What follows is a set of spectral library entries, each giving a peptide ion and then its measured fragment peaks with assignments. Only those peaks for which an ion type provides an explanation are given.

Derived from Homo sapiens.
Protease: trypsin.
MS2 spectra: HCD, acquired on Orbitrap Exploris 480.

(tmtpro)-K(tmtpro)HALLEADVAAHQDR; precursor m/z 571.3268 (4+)
110.071 | 100 "imm(H)" / 175.119 | 70 "y1" / 278.135 | 38 "y4++" / 292.197 | 55 "b2+++" / 305.214 | 50 "intact tag" / 315.876 | 70 "b3+++" / 353.570 | 39 "b4+++" / 369.261 | 21 "b1++" / 391.265 | 12 "b5+++" / 418.204 | 33 "y3"
434.280 | 16 "b6+++" / 437.791 | 78 "b2++" / 473.310 | 100 "b3++" / 496.300 | 22 "b8+++" / 529.852 | 69 "b4++" / 555.263 | 38 "y4" / 586.394 | 19 "b5++" / 626.300 | 52 "y5" / 650.916 | 22 "b6++" / 697.337 | 65 "y6"
743.948 | 60 "b8++" / 796.405 | 26 "y7" / 911.432 | 19 "y8" / 982.467 | 17 "y9" / 1111.513 | 13 "y10"
Reliability: high, 99%

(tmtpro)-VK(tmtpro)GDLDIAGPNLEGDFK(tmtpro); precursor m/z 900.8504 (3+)
120.081 | 4 "imm(F)" / 155.081 | 3 "internal GP" / 184.108 | 3 "internal PN-CO" / 212.103 | 17 "internal PN" / 269.124 | 7 "internal GPN" / 305.214 | 14 "intact tag" / 325.187 | 5 "internal PNL" / 376.288 | 6 "a1" / 382.208 | 3 "internal GPNL" / 404.283 | 13 "b1"
418.796 | 3 "b2++" / 451.320 | 28 "y1" / 504.820 | 24 "b4++" / 561.363 | 5 "b5++" / 598.388 | 41 "y2" / 618.875 | 100 "b6++" / 675.418 | 25 "b7++" / 710.936 | 23 "b8++" / 713.415 | 9 "y3" / 739.447 | 18 "b9++"
770.437 | 42 "y4" / 836.584 | 5 "b2" / 844.995 | 9 "b11++" / 881.467 | 7 "y5-H2O" / 1008.637 | 10 "b4" / 1012.563 | 11 "y6" / 1126.611 | 4 "y7" / 1223.657 | 7 "y8" / 1236.745 | 26 "b6" / 1280.681 | 11 "y9"
1349.831 | 9 "b7" / 1351.717 | 6 "y10" / 1420.867 | 8 "b8" / 1464.801 | 3 "y11" / 1477.887 | 5 "b9"
Reliability: high, 99%